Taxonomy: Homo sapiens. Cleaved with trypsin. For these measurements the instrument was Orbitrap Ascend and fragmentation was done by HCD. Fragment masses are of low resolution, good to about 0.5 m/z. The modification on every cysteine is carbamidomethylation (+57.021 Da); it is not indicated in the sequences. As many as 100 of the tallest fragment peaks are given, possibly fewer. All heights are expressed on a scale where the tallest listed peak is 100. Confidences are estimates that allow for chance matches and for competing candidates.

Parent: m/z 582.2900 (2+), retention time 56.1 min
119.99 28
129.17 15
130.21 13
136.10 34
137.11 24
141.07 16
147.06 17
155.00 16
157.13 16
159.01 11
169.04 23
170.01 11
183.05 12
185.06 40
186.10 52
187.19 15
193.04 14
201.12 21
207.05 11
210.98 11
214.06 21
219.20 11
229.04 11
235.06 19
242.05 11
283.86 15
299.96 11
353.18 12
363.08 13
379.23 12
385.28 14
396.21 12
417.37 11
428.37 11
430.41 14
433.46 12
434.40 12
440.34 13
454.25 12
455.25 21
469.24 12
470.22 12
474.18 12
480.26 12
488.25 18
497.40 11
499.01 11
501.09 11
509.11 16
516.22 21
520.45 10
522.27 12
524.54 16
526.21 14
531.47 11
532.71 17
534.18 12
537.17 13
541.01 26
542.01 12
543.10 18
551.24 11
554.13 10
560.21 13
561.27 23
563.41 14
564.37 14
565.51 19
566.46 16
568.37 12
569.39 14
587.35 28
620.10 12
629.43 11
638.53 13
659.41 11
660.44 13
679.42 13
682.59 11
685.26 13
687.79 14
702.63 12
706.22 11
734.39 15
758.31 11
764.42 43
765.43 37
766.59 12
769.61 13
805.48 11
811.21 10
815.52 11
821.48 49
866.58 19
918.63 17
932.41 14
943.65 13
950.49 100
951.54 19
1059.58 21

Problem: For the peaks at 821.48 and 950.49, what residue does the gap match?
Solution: A difference of 129.01 is observed; it matches glutamate (E), residue mass 129.04.

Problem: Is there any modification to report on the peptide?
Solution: Modified: yes (a heavy SILAC label on R10).

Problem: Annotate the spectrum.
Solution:
y1+: 185.06
y4+: 516.22
y5+: 587.35
y6+: 734.39
y7+: 821.48
y8+: 950.49
b2+: 214.06
b4+: 430.41
b5-NH3+: 560.21
a2+: 186.10
immonium F: 119.99
y8+ M+1: 951.54

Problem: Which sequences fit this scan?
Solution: NVESFASMLR[+10.0083], 99%

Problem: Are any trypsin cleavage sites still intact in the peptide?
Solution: No, none.

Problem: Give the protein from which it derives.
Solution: Small ribosomal subunit protein bS1m (MRPS28, Q9Y2Q9), residues 76 to 85.